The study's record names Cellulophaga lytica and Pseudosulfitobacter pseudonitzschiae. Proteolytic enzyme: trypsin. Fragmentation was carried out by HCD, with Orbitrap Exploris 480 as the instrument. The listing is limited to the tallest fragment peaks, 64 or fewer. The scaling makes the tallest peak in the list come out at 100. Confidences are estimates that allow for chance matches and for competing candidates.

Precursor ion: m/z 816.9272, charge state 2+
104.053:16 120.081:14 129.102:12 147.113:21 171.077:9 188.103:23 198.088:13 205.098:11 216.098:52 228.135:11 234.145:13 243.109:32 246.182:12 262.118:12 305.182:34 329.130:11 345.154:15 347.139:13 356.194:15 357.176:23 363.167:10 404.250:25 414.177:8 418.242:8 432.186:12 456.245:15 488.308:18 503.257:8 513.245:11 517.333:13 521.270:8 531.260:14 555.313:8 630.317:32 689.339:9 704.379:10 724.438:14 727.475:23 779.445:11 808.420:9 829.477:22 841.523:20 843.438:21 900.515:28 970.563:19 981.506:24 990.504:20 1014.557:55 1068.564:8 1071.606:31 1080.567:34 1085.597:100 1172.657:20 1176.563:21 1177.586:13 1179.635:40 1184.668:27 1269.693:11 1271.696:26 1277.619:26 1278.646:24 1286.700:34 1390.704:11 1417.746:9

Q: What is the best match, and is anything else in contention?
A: {"NTMNTTENPLLVASK": "fairly high, 90%"}

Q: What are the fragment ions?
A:
immonium M 104.053
y1-H2O 129.102
y1 147.113
a2 188.103
b2-H2O 198.088
b2 216.098
y2 234.145
y3 305.182
b3-H2O 329.130
b3 347.139
y4 404.250
y5 517.333
y7 727.475
y8 841.523
y9 970.563
y10 1071.606
y11 1172.657
y12 1286.700
y13 1417.746

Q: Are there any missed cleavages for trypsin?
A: No.

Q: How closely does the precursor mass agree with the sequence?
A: m/z (calc) = 816.9167; error = +12.8 ppm.

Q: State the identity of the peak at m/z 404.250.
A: The peak at m/z 404.250 belongs to y4, i.e. the last 4 residues (VASK), charge 1+.

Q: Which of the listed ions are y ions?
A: y1, y2, y3, y4, y5, y7, y8, y9, y10, y11, y12 and y13.